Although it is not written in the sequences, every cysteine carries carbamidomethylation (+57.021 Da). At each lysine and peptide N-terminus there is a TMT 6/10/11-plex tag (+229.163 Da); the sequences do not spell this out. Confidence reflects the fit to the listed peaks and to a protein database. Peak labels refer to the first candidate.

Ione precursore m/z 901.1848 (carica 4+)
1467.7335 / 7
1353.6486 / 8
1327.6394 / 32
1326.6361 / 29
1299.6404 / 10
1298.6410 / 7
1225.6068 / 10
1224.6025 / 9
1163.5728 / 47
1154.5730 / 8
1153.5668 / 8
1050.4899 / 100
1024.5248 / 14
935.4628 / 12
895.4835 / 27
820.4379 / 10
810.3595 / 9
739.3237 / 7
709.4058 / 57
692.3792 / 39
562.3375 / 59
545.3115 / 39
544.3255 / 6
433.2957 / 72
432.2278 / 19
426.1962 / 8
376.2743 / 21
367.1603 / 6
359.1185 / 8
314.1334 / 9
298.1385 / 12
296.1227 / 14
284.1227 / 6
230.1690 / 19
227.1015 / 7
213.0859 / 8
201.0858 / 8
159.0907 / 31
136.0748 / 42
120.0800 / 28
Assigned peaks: y1+ at 376.2743 | y2+ at 433.2957 | y3+ at 562.3375 | y4+ at 709.4058 | y5+ at 895.4835 | y6+ at 1024.5248 | y7+ at 1153.5668 | y8+ at 1224.6025 | y9+ at 1353.6486 | b2+ at 432.2278 | b3+ at 545.3115 | b4+ at 692.3792 | b5+ at 820.4379 | b6+ at 935.4628 | b7+ at 1050.4899 | b8+ at 1163.5728 | b9+ at 1326.6361 | y3-H2O+ at 544.3255 | a9+ at 1298.6410 | int EA at 201.0858 | int PD at 213.0859 | int PE at 227.1015 | int GPE at 284.1227 | int PDT-H2O at 296.1227 | int PEA at 298.1385 | int PDT at 314.1334 | int QDD at 359.1185 | imm(F) at 120.0800 | imm(Y) at 136.0748 | imm(W) at 159.0907 | tag ion at 230.1690 | y7+ iso1 at 1154.5730 | y8+ iso1 at 1225.6068 | a9+ iso1 at 1299.6404 | b9+ iso1 at 1327.6394
Hits:
#1 SDLFQDDLYPDTAGPEAALEAEEWFEGK	firm
Formula: C157[13C]8H239N33[15N]2O55
Monoisotopic mass: 3600.7190 Da
Error: -2.5 ppm
Share of listed intensity explained: 96%
Neutral mass: 3600.710 Da
Residues whose order the peaks leave open: S1-D2, P10-L19

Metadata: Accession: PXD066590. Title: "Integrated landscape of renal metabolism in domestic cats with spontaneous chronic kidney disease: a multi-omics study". In terms of species, the sample is from Felis catus. The study profiles metabolic reprogramming in the kidneys of domestic cats with spontaneous chronic kidney disease, comparing healthy controls, early-stage (IRIS 1/2) and late-stage (IRIS 3/4) CKD. Renal cortex and medulla proteomes were measured with TMT 6-plex multiplexing, with pooled reference channels in every set, alongside serum metabolomics and tissue RNA-seq. Sample conditions: material: kidney cortex. Cleavage enzyme: trypsin. The data come from Orbitrap Fusion Lumos.